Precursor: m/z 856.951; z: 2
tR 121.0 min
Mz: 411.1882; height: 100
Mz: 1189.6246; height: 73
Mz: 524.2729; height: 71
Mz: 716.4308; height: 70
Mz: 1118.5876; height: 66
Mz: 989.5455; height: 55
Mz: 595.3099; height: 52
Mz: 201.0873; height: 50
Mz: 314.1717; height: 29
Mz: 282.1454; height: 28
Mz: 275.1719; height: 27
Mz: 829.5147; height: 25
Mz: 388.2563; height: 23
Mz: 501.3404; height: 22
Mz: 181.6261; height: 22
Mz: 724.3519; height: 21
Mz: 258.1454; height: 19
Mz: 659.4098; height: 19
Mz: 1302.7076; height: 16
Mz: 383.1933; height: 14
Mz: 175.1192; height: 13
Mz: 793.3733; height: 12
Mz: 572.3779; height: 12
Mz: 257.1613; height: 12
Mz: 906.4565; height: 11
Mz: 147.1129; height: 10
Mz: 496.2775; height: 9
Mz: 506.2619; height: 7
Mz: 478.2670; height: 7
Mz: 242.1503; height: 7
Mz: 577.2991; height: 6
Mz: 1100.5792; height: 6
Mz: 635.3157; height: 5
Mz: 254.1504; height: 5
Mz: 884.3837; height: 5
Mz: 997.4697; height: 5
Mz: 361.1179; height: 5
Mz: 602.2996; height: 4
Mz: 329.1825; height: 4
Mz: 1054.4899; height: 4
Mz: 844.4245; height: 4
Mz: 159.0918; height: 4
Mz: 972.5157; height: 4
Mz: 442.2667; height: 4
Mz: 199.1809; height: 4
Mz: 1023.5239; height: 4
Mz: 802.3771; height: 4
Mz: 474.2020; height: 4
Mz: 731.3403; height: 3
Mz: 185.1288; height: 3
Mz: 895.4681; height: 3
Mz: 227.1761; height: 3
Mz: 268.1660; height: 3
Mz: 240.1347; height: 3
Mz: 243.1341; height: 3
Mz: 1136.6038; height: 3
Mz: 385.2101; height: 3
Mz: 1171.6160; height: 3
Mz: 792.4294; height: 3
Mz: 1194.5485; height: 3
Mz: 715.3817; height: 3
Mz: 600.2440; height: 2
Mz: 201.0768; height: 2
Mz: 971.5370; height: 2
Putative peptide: [Gln->pyro-Glu]-QVAELAEC[Carbamidomethyl]IGSALIQK (99%)
Modifications: cyclisation to pyroglutamate on the N-terminus and carbamidomethylation on C8 | Monoisotopic mass: 1711.8815 Da | Cleavages seen: 13 of 15 | Observed mass: 1711.887 Da | Residues whose order the peaks leave open: Q1-A3
Identified fragments:
147.1129,y1
275.1719,y2
388.2563,y3
501.3404,y4
572.3779,y5
659.4098,y6
716.4308,y7
829.5147,y8
989.5455,y9
1118.5876,y10
1189.6246,y11
1302.7076,y12
282.1454,b3
411.1882,b4
524.2729,b5
595.3099,b6
724.3519,b7
884.3837,b8
997.4697,b9
1054.4899,b10
257.1613,y2-H2O
258.1454,y2-NH3
971.5370,y9-H2O
972.5157,y9-NH3
1100.5792,y10-H2O
1171.6160,y11-H2O
792.4294,y15-H2O²⁺
506.2619,b5-H2O
577.2991,b6-H2O
1194.5485,b12-H2O
254.1504,a3
383.1933,a4
496.2775,a5
185.1288,internal LA
199.1809,internal LI-CO
201.0873,internal AE
227.1761,internal LI
242.1503,internal IQ
243.1341,internal EL
314.1717,internal AEL
329.1825,internal IGSA
361.1179,internal AEC[Carbamidomethyl]
385.2101,internal AELA
474.2020,internal LAEC[Carbamidomethyl]

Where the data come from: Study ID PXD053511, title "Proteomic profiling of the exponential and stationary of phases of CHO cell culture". Organism of origin: Cricetulus griseus. Proteins were subjected to digestion with trypsin. How were the spectra acquired? On Orbitrap Eclipse, using HCD.